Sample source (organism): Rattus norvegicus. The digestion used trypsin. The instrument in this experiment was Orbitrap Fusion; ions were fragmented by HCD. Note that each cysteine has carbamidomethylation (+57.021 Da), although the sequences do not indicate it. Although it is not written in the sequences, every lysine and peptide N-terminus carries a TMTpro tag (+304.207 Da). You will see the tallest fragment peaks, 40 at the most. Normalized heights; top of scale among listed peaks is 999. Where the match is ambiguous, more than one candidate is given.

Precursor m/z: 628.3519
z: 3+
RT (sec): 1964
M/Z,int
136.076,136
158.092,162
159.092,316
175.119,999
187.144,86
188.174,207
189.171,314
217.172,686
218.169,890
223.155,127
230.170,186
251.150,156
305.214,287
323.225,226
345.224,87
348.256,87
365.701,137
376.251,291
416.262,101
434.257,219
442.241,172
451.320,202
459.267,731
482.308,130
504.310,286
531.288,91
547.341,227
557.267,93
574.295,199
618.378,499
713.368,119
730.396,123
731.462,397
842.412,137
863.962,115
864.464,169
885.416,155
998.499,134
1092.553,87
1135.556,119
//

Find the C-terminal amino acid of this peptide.
Arginine (R).

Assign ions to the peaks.
175.119 y1 +R | 345.224 y3 +AV | 459.267 y4 +N | 574.295 y5 +D | 730.396 y6 +R | 365.701 y6^2 | 434.257 b1 +E | 547.341 b2 +I | 618.378 b3 +A | 731.462 b4 +I | 158.092 y1-NH3 | 442.241 y4-NH3 | 557.267 y5-NH3 | 713.368 y6-NH3 | 885.416 y8-NH3 | 998.499 y9-NH3 | 1135.556 y10-NH3 | 223.155 int IH-CO | 251.150 int IH | 305.214 whole tag

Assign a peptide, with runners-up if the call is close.
EIAIHIGDRDNAVR
Estimated confidence: 99%

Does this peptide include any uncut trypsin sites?
Count: 1. Location: after R9.

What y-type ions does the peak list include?
y1, y3, y4, y5 and y6.

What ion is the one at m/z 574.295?
m/z 574.295 is identified as y5, representing the last 5 residues (DNAVR), charge 1+.